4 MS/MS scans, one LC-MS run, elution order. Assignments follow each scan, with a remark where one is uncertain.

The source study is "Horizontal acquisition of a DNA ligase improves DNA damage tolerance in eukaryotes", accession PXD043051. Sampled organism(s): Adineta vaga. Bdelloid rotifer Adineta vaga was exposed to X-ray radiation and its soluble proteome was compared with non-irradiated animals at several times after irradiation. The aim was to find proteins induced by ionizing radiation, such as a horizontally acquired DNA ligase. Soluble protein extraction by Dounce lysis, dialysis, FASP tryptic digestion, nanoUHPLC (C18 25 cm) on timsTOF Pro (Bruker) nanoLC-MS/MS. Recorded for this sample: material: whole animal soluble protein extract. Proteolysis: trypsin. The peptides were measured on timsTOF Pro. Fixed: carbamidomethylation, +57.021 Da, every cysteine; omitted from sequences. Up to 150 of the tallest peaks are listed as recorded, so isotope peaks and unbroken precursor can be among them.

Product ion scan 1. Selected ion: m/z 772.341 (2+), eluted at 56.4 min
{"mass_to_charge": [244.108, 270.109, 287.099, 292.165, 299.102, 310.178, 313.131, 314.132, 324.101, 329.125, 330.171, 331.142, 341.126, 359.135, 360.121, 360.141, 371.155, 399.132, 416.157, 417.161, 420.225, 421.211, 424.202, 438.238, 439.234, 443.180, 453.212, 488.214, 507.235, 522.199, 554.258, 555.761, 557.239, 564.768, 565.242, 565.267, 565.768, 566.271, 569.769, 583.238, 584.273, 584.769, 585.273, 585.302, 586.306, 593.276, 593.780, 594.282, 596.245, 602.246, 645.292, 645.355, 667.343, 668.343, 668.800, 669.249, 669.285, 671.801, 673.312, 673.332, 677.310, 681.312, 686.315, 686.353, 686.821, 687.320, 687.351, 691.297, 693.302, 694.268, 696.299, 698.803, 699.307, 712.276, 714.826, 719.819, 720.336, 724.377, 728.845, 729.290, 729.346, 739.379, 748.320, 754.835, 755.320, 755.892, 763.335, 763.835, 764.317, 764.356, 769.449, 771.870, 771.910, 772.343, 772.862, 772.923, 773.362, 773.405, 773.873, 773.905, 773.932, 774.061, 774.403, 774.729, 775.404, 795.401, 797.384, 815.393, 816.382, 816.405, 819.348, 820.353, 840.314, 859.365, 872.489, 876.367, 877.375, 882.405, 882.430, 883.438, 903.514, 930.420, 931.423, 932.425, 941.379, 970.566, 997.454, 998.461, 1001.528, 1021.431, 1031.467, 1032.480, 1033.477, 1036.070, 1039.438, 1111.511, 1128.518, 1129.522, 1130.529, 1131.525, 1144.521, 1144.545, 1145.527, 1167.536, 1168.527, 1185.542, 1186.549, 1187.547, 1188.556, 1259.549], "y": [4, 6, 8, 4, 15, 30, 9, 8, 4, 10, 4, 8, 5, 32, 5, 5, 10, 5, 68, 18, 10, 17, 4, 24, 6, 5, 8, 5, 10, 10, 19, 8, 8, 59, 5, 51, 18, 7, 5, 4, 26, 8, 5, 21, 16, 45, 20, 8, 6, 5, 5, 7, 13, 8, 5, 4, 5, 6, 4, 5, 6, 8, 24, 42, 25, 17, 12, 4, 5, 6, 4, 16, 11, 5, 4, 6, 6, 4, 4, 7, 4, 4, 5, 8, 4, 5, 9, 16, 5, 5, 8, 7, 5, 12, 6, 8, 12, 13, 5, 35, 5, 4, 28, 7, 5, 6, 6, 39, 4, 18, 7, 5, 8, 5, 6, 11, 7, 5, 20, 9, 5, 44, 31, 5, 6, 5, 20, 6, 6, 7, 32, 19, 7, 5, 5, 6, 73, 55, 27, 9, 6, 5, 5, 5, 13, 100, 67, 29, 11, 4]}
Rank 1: unassigned
Observed mass: 1542.667 Da

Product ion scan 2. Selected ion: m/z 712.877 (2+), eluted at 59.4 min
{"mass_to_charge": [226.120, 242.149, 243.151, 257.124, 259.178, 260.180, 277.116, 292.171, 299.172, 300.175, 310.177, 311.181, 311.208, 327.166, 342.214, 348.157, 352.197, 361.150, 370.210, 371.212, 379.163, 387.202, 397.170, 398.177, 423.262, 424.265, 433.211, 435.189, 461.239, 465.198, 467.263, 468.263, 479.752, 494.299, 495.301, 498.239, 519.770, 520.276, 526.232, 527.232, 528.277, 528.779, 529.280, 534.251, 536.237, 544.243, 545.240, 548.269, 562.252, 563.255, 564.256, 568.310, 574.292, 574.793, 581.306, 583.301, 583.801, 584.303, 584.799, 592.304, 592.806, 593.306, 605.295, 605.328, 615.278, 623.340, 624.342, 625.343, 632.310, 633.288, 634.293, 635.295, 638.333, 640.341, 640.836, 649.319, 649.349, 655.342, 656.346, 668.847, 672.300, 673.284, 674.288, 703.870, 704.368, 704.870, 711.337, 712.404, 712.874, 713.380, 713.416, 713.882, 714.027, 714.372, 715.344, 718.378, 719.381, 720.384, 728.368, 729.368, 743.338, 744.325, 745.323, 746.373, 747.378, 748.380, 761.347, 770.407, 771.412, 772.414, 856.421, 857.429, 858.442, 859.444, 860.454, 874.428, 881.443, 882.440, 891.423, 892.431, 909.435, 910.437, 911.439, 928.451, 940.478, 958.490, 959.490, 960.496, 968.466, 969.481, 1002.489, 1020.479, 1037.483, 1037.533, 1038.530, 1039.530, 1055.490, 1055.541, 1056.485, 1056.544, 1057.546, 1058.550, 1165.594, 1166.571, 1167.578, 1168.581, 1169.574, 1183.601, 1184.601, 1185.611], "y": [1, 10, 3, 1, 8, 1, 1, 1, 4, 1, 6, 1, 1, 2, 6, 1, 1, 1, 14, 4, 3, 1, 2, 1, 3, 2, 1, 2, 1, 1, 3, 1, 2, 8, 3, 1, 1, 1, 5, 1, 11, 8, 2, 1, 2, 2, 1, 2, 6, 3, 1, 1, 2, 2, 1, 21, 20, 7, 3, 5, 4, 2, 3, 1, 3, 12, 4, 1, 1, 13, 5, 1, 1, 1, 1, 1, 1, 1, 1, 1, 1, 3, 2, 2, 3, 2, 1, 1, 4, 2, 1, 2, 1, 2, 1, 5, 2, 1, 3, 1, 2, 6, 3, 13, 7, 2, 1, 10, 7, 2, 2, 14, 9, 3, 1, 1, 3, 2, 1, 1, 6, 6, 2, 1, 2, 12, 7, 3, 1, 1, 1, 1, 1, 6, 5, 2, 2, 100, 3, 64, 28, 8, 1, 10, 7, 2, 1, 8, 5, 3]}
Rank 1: none found
Observed mass: 1423.739 Da

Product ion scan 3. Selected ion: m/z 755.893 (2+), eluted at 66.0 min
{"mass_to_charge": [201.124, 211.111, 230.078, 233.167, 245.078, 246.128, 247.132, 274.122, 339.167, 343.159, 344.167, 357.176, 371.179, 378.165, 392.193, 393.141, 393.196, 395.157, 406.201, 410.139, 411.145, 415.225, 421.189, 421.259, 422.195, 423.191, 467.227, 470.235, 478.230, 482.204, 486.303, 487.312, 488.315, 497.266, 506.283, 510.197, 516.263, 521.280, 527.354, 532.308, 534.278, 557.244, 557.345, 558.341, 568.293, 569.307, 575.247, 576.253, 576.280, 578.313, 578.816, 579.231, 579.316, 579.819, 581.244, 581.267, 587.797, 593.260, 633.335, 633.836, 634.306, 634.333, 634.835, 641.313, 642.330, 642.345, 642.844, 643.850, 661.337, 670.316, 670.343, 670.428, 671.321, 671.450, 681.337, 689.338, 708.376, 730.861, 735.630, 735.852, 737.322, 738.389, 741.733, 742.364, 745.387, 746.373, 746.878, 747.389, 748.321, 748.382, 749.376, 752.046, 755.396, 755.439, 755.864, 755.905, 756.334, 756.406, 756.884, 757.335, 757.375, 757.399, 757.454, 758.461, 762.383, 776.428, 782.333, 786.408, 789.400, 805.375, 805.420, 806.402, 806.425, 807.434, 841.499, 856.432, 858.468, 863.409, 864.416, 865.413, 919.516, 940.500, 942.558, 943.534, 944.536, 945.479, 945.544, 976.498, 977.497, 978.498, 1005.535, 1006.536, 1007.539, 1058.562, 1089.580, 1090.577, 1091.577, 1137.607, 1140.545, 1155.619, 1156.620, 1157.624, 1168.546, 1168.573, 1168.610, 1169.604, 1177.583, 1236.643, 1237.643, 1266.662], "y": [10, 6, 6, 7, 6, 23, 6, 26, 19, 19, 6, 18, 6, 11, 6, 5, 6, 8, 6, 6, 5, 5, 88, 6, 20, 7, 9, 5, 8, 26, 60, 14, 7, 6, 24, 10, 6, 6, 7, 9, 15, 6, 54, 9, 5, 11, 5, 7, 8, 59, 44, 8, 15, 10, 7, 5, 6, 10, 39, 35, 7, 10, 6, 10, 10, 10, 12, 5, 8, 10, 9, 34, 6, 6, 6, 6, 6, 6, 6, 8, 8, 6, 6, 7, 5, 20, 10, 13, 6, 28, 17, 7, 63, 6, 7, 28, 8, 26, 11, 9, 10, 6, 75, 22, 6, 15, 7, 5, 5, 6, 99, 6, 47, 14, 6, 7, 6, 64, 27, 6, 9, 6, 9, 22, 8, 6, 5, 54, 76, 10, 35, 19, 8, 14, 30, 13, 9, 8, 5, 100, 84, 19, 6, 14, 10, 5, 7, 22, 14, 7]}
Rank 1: CLFIIDSEGNTLK with an M+1 precursor [very strong, 99%]
Mods: only the fixed ones | Calculated monoisotopic mass: 1508.7545 Da | Matched intensity: 24% | Observed mass: 1509.771 Da (M+1 peak) | Order not fixed by the main ion series: C1-L2, S7-E8, G9-K13
Identified fragments:
246.128  a(2)
247.132  a(2) 13C
274.122  b(2)
393.196  a(3)
421.189  b(3)
422.195  b(3) 13C
516.263  b(4)-H2O
532.308  y(5)
534.278  b(4)
746.373  p-H2O++
746.878  p-H2O++ 13C
748.382  y(7)
762.383  b(6)
863.409  y(8)
864.416  y(8) 13C
865.413  y(8) 13C2
976.498  y(9)
977.497  y(9) 13C
978.498  y(9) 13C2
1089.580  y(10)
1090.577  y(10) 13C
1091.577  y(10) 13C2
1236.643  y(11)
1237.643  y(11) 13C

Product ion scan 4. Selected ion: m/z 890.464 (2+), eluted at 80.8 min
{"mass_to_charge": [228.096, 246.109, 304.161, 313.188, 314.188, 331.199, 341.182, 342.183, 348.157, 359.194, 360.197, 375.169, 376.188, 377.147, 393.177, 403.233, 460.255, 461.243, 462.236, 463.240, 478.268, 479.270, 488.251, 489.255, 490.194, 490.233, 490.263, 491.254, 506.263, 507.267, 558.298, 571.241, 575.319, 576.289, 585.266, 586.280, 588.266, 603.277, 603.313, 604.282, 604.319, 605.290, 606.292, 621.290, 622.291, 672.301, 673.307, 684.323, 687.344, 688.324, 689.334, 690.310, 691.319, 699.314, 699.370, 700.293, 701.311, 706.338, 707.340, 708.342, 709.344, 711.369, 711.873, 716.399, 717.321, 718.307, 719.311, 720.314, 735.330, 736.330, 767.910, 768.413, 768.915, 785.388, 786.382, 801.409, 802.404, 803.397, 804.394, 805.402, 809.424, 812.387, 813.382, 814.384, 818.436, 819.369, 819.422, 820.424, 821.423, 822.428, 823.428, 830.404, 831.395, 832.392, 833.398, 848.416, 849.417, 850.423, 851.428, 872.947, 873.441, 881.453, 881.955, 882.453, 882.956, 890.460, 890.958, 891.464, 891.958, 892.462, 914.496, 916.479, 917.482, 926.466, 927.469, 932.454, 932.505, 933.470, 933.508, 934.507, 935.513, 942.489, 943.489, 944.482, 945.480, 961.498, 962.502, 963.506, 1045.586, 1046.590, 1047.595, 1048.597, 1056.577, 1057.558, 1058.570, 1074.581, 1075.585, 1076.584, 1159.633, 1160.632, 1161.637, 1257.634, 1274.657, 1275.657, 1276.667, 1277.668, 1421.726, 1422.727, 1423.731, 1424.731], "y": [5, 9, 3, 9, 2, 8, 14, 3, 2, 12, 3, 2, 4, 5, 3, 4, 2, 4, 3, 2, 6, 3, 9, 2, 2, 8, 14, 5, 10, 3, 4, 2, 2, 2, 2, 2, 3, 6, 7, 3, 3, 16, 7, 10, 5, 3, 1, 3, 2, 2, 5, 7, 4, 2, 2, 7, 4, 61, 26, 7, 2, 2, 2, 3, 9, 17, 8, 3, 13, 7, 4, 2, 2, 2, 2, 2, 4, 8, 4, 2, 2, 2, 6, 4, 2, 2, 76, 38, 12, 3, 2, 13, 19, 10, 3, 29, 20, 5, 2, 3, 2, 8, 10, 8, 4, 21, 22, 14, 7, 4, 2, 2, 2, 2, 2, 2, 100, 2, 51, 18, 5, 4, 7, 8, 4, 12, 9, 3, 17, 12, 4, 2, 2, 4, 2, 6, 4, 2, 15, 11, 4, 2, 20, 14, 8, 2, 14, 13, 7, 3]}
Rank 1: SGTIFDNIIITDSVQ(+0.98)R [very strong, 99%]
Mods: deamidation on Q15 | Calculated monoisotopic mass: 1778.9050 Da | Matched intensity: 87% | Observed mass: 1778.913 Da | Order not fixed by the main ion series: S1-G2, Q15-R16
Identified fragments:
228.096  b(3)-H2O
246.109  b(3)
304.161  y(2)
331.199  a(4)
341.182  b(4)-H2O
342.183  b(4)-H2O 13C
359.194  b(4)
360.197  b(4) 13C
376.188  int(IFD)
377.147  int(FDN)
403.233  y(3)
478.268  a(5)
479.270  a(5) 13C
488.251  b(5)-H2O
489.255  b(5)-H2O 13C
490.233  int(IFDN)
490.263  y(4)
506.263  b(5)
507.267  b(5) 13C
588.266  y(5)-NH3
603.277  b(6)-H2O
604.282  b(6)-H2O 13C
605.290  y(5)
606.292  y(5) 13C
621.290  b(6)
622.291  b(6) 13C
688.324  y(6)-H2O
706.338  y(6)
707.340  a(7)
708.342  a(7) 13C
709.344  a(7) 13C2
711.369  y(12)++
711.873  y(12)++ 13C
717.321  b(7)-H2O
718.307  b(7)-NH3
719.311  b(7)-NH3 13C
720.314  b(7)-NH3 13C2
735.330  b(7)
736.330  b(7) 13C
767.910  y(13)++
768.413  y(13)++ 13C
768.915  y(13)++ 13C2
801.409  y(7)-H2O
802.404  y(7)-NH3
809.424  y(14)-H2O++
818.436  y(14)++
819.422  y(7)
820.424  a(8)
821.423  a(8) 13C
822.428  a(8) 13C2
823.428  a(8) 13C3
830.404  b(8)-H2O
831.395  b(8)-NH3
832.392  b(8)-NH3 13C
833.398  b(8)-NH3 13C2
848.416  b(8)
849.417  b(8) 13C
850.423  b(8) 13C2
851.428  b(8) 13C3
881.453  p-H2O++
881.955  p-NH3++
882.453  p-NH3++ 13C
882.956  p-NH3++ 13C2
890.460  p++
890.958  p++ 13C
891.464  p++ 13C2
891.958  p++ 13C3
914.496  y(8)-H2O
932.505  y(8)
933.508  a(9)
934.507  a(9) 13C
935.513  a(9) 13C2
943.489  b(9)-H2O
944.482  b(9)-NH3
945.480  b(9)-NH3 13C
961.498  b(9)
962.502  b(9) 13C
963.506  b(9) 13C2
1045.586  y(9)
1046.590  a(10)
1047.595  a(10) 13C
1048.597  a(10) 13C2
1056.577  b(10)-H2O
1057.558  b(10)-NH3
1058.570  b(10)-NH3 13C
1074.581  b(10)
1075.585  b(10) 13C
1076.584  b(10) 13C2
1159.633  y(10)
1160.632  y(10) 13C
1161.637  y(10) 13C2
1257.634  y(11)-NH3
1274.657  y(11)
1275.657  y(11) 13C
1276.667  y(11) 13C2
1277.668  y(11) 13C3
1421.726  y(12)
1422.727  y(12) 13C
1423.731  y(12) 13C2
1424.731  y(12) 13C3